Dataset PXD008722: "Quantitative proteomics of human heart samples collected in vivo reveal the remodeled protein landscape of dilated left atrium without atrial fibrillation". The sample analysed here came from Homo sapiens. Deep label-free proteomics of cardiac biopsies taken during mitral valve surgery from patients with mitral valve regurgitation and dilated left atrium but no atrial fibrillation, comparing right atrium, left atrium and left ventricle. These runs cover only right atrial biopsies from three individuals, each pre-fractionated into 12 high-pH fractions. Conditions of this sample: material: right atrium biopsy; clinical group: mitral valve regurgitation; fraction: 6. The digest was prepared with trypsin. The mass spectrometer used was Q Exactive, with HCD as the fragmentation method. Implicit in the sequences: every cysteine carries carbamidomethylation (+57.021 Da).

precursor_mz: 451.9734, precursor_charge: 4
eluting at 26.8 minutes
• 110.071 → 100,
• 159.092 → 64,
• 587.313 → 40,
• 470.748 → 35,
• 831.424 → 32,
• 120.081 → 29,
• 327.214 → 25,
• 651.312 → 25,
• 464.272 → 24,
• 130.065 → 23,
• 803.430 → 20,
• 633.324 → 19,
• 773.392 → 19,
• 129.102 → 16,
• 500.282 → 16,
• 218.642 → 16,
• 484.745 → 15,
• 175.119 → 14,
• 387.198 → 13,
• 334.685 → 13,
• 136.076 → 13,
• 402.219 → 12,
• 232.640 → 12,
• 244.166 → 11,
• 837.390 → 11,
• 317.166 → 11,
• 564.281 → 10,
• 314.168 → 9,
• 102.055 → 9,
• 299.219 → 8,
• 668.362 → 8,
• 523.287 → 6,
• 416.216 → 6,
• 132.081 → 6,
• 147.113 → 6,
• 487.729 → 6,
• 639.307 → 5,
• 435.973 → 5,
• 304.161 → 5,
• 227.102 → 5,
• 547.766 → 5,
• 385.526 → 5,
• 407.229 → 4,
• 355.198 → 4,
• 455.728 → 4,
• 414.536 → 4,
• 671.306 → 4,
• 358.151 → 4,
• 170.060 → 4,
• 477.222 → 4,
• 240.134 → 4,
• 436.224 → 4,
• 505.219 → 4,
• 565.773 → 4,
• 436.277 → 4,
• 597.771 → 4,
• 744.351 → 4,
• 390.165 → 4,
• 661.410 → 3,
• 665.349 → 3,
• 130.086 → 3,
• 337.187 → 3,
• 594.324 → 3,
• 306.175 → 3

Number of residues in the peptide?
Length: 14 residues.

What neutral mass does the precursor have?
First m/z − 1.00728, then × 4: 1803.864 Da.

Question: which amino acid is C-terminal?
Arginine (R)

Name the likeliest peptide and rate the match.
{"RVAHFGYHWSLM[Oxidation]ER": "99%"}

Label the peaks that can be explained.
{"imm. E": 102.06, "imm. H": 110.07, "b2-NH3 2+": 120.08, "imm. Y": 136.08, "imm. W": 159.09, "y1": 175.12, "b4 2+": 232.64, "a3": 299.22, "y2": 304.16, "b5 2+": 306.18, "b3": 327.21, "b6 2+": 334.69, "internal GYH": 358.15, "b9 3+": 385.53, "y3-CH4SO": 387.20, "b10 3+": 414.54, "b7 2+": 416.22, "precursor-CH4SO 4+": 435.97, "precursor-CH4SO 4+ M+1": 436.22, "a4": 436.28, "y7-CH4SO 2+": 455.73, "b4": 464.27, "b8 2+": 484.75, "y7 2+": 487.73, "y4-CH4SO": 500.28, "internal HFGY": 505.22, "y4": 564.28, "y9-CH4SO 2+": 565.77, "y5-CH4SO": 587.31, "y9 2+": 597.77, "y10-CH4SO 2+": 639.31, "y5": 651.31, "b6": 668.36, "y10 2+": 671.31, "y6-CH4SO": 773.39, "a7": 803.43, "b7": 831.42, "y6": 837.39}

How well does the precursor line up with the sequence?
We calculate m/z 451.9730, so the error is +1.0 ppm.

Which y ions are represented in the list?
y1, y2, y4, y5, y6, y7, y9 and y10.

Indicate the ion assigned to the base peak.
At m/z 110.071 the ion is imm. H, which denotes the immonium ion of histidine.

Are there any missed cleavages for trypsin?
1 missed, following R1.